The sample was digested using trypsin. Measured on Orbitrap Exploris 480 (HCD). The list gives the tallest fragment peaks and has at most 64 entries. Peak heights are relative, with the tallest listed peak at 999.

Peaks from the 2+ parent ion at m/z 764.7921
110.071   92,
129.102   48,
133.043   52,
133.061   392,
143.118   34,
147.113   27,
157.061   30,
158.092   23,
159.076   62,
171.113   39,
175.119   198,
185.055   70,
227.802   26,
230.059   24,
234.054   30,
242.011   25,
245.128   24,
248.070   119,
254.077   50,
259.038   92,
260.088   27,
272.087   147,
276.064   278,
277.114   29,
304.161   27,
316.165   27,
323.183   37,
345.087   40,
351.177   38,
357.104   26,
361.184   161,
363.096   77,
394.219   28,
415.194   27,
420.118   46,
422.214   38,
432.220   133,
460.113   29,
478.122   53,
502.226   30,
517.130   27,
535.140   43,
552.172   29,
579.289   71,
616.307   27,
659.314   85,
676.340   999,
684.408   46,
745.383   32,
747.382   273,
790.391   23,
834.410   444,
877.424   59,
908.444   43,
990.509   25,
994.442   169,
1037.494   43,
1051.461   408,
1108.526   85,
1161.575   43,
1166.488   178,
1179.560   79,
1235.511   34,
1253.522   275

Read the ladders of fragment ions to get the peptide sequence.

The 2+ precursor at m/z 764.7921 corresponds to a neutral mass of 1527.570 Da.

Stepping through the y ions from the C-terminus, beginning from water plus a proton (19.018):
y1 175.119: +156.101 = R
y2 304.161: +129.042 = E
y3 361.184: +57.023 = G
y4 432.220: +71.036 = A
y5 579.289: +147.069 = F
y6 676.340: +97.051 = P
y7 747.382: +71.042 = A
y8 834.410: +87.028 = S
y9 994.442: +160.032 = C(+57.02)
y10 1051.461: +57.019 = G
y11 1166.488: +115.027 = perhaps D
y12 1253.522: +87.034 = S
Delta mass, final y ion to intact peptide (MH+): 275.05 = a gap (could be C(+57.02) + D, in either order)

b series read N-terminus first; origin at a proton (1.007):
b2 276.064: +275.057 = a gap (could be C(+57.02) + D, in either order)
b3 363.096: +87.032 = S
b4 478.122: +115.026 = perhaps D
b5 535.140: +57.018 = G

Combined: <275.057>S<115.026>GC(+57.02)SAPFAGER. These steps give only the mass of each gap.

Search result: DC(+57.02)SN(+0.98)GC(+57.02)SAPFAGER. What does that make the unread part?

- DC(+57.02): calculated 275.058, observed 275.057
- N(+0.98): calculated 115.027, observed 115.026
Total: 1527.572 Da calculated, 1527.570 Da from the precursor.

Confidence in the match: 0.99
Marked peaks:
133.043,immonium C(cam)
158.092,y1-NH3
159.076,SA internal
175.119,y1
245.128,PF internal
248.070,a2
260.088,SN(+0.98)G internal
276.064,b2
304.161,y2
316.165,APF internal
345.087,b3-H2O
361.184,y3
363.096,b3
415.194,y4-NH3
420.118,C(+57.02)SN(+0.98)G internal
432.220,y4
460.113,b4-H2O
478.122,b4
502.226,PFAGE internal
517.130,b5-H2O
535.140,b5
579.289,y5
659.314,y6-NH3
676.340,y6
747.382,y7
834.410,y8
994.442,y9
1051.461,y10
1166.488,y11
1235.511,y12-H2O
1253.522,y12